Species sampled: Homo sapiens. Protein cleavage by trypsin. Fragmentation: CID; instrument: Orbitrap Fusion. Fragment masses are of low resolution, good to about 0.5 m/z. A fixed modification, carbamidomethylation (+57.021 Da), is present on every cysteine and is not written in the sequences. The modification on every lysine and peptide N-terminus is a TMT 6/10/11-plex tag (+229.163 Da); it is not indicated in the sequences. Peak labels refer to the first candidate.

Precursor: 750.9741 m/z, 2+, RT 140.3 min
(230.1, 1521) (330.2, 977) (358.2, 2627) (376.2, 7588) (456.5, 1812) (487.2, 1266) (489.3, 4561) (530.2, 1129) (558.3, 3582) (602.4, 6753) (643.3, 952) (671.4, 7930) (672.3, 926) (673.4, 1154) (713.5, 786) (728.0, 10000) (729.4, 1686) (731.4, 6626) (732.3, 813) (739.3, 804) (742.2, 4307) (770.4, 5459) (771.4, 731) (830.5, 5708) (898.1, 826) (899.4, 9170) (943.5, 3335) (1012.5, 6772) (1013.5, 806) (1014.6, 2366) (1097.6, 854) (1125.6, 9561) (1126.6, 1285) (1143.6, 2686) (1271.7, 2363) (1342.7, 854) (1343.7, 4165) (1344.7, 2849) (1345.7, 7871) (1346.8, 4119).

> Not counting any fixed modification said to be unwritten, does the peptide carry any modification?
Negative.

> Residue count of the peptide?
It has 9 residues.

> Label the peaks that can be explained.
  358.2 y1-H2O+ or y4++
  376.2 y1+
  489.3 y2+
  602.4 y3+
  672.3 b4+
  742.2 prec-H2O++
  899.4 b6+
  1012.5 b7+
  1013.5 b7+ iso1
  1097.6 a8+
  1125.6 b8+
  1126.6 b8+ iso1

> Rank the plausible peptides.
EELANLLIK
Estimated confidence: 90%
Other candidates: GELIQELIK - 5%
More than one sequence is compatible with the scan.